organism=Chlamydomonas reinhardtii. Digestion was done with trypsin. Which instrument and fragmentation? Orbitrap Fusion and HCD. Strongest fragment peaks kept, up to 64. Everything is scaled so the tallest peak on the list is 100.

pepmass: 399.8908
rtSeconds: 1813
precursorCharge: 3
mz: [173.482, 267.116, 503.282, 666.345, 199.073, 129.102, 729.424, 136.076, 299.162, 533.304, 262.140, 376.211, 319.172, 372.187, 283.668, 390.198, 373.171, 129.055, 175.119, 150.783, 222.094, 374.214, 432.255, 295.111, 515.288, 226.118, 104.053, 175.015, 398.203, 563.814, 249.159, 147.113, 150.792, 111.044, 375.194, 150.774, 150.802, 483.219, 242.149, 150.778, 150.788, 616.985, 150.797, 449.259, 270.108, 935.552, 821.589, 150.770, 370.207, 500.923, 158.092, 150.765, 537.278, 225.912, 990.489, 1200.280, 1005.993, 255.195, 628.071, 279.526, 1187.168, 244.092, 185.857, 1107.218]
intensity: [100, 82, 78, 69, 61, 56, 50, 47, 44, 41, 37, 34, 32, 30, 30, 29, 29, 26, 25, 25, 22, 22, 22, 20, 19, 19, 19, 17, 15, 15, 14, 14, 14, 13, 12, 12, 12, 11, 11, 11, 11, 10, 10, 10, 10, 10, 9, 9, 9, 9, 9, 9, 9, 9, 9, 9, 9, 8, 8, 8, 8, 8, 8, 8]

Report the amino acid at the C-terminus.
R, that is, arginine.

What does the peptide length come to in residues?
Number of residues: 12.

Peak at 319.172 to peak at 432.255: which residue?
The observed gap, 113.083, agrees with the residue mass of leucine or isoleucine (L/I), 113.084.

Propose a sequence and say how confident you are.
APGDKPVTISGR [firm, 99%]

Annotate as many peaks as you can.
mz,ion
158.09,y1-NH3+
175.12,y1+
226.12,b3+
319.17,y3+
375.19,b8-NH3++
376.21,y11+++
432.26,y4+
515.29,y10++
533.30,y5+
563.81,y11++
729.42,y7+